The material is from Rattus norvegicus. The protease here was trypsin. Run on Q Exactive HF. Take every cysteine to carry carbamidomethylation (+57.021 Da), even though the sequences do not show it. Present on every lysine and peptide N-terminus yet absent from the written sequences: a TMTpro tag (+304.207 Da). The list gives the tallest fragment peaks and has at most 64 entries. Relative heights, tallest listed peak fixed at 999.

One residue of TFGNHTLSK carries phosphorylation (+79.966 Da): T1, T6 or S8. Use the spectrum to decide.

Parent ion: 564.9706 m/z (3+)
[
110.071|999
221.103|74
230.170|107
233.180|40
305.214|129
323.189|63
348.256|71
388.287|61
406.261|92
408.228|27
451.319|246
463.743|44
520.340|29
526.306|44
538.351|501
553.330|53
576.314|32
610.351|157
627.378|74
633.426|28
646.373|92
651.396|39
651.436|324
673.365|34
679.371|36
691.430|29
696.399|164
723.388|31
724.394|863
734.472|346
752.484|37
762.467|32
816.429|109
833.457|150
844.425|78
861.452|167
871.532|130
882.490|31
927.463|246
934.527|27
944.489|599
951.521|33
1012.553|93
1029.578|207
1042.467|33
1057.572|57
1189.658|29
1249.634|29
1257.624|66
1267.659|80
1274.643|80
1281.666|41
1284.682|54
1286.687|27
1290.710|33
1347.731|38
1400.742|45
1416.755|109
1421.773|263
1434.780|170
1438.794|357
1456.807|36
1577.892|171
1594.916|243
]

T6 is the site: TFGNHT(ph)LSK. For y2 at 538.351, y3 at 651.436 and b6 at 1042.467, T6 gives a match and placement on S8 gives none. Take b3 at 610.351, b4 at 724.394 and b5 at 861.452: this evidence fits T6 and not T1.

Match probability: 99%
Peaks accounted for: 110.071 is imm. H, 305.214 is intact tag, 406.261 is b1, 451.319 is y1, 520.340 is y2-H2O, 538.351 is y2, 553.330 is b2, 610.351 is b3, 633.426 is y3-H2O, 651.436 is y3, 696.399 is a4, 724.394 is b4, 734.472 is y4-H3PO4, 833.457 is a5, 844.425 is b5-NH3, 861.452 is b5, 871.532 is y5-H3PO4, 944.489 is b6-H3PO4, 1042.467 is b6, 1057.572 is b7-H3PO4, 1189.658 is y8-H3PO4